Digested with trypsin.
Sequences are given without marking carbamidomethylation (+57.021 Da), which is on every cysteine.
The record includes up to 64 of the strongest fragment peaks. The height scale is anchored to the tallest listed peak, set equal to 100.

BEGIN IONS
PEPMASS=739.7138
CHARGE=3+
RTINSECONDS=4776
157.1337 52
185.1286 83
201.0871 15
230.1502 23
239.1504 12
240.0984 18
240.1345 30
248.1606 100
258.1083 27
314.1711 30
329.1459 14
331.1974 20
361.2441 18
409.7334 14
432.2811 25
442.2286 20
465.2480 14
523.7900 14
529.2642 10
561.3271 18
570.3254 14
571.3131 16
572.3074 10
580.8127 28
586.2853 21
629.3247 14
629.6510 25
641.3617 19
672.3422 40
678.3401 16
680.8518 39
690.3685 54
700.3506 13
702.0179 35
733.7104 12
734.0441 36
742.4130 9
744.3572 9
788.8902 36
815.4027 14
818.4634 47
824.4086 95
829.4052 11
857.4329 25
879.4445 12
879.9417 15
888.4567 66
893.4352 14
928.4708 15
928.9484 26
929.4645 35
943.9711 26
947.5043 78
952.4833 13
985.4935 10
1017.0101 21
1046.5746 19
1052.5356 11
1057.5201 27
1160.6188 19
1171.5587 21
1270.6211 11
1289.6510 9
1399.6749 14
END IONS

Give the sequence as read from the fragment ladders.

The precursor at m/z 739.7138, charge 3+, has a neutral mass of 2216.120 Da.

Reading from the C-terminal end, the y series starts at water plus a proton (19.018):
y2 248.1606: +229.1428 = a mass that would fit K + T
y3 361.2441: +113.0835 = L/I
y4 432.2811: +71.0370 = A
y5 561.3271: +129.0460 = E
y6 690.3685: +129.0414 = E
y7 818.4634: +128.0949 = K
y8 947.5043: +129.0409 = E
y9 1046.5746: +99.0703 = V
y10 1160.6188: +114.0442 = N
y11 1289.6510: +129.0322 = E
Taking the last y ion from MH+ leaves 927.48 = a stretch that the mass alone does not identify

b ladder as read from the N-terminus, with a proton (1.007) as the base:
b2 185.1286: +184.1213 = a mass that would fit A + L/I
b3 314.1711: +129.0425 = E
b4 442.2286: +128.0575 = Q
b5 570.3254: +128.0968 = K
b6 641.3617: +71.0363 = A
b7 742.4130: +101.0513 = T
b8 857.4329: +115.0199 = D
b9 928.4708: +71.0379 = A
b10 1057.5201: +129.0493 = E
b11 1171.5587: +114.0386 = N
b12 1270.6211: +99.0624 = V
b13 1399.6749: +129.0538 = E

Combined: <184.1213>EQKATDAENVEKEEAL<229.1428>. These steps give only the mass of each gap. Any L could be I.

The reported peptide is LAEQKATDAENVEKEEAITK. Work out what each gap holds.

The gap of 184.1213 is LA, calculated 184.121.
The gap of 229.1428 is TK, calculated 229.143.
Total: 2216.117 Da calculated, 2216.120 Da from the precursor.

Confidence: very strong
Ion assignments:
157.1337,a2
185.1286,b2
201.0871,int AE
230.1502,y2-H2O
240.0984,int EQ-H2O
248.1606,y2
258.1083,int EQ
314.1711,b3
329.1459,int AEQ
361.2441,y3
409.7334,y7(2+)
432.2811,y4
442.2286,b4
465.2480,y8-H2O(2+)
523.7900,y9(2+)
529.2642,b10(2+)
561.3271,y5
570.3254,b5
572.3074,y10-NH3(2+)
580.8127,y10(2+)
586.2853,b11(2+)
641.3617,b6
672.3422,y12-NH3(2+)
678.3401,y18(3+)
680.8518,y12(2+)
690.3685,y6
702.0179,y19(3+)
733.7104,p-H2O(3+)
734.0441,p-NH3(3+)
742.4130,b7
788.8902,y14(2+)
815.4027,y15-H2O(2+)
818.4634,y7
824.4086,y15(2+)
857.4329,b8
879.4445,y16-H2O(2+)
879.9417,y16-NH3(2+)
888.4567,y16(2+)
893.4352,b16(2+)
928.4708,b9
928.9484,b17(2+)
943.9711,y17-NH3(2+)
947.5043,y8
952.4833,y17(2+)
985.4935,b18(2+)
1017.0101,y18(2+)
1046.5746,y9
1052.5356,y19(2+)
1057.5201,b10
1160.6188,y10
1171.5587,b11
1270.6211,b12
1289.6510,y11
1399.6749,b13